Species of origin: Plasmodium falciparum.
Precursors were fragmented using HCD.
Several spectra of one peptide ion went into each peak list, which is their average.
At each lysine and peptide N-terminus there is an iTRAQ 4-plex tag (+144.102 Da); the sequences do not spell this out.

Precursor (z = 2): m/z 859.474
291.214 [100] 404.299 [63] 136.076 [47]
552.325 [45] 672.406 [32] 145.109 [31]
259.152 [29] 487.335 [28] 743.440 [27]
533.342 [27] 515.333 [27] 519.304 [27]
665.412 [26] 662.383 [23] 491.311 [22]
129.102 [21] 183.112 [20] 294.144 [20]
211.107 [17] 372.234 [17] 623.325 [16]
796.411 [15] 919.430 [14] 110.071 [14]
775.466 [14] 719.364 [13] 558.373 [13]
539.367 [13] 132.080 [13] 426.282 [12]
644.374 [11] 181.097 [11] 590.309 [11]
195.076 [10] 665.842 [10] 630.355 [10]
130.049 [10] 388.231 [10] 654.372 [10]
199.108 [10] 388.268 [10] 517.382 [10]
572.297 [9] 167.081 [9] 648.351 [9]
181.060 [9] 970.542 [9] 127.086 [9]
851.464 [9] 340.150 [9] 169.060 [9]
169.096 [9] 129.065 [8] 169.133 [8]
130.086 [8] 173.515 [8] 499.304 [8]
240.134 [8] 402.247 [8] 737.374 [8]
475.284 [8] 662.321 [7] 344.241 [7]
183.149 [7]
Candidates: {"NIFYNFLEELK": 0.99}
Elemental formula: C77[13C]6H124N16[15N]2O21; Calculated mass: 1716.9330 Da; Explained intensity: 42%
Marked peaks: y1 (291.214), y2 (404.299), y3 (533.342), y4 (662.383), y5 (775.466), b1 (259.152), b2 (372.234), b3 (519.304), b5 (796.411), y3-H2O (515.333), y4-H2O (644.374), a2 (344.241), a3 (491.311), imm(Y) (136.076), whole tag (145.109)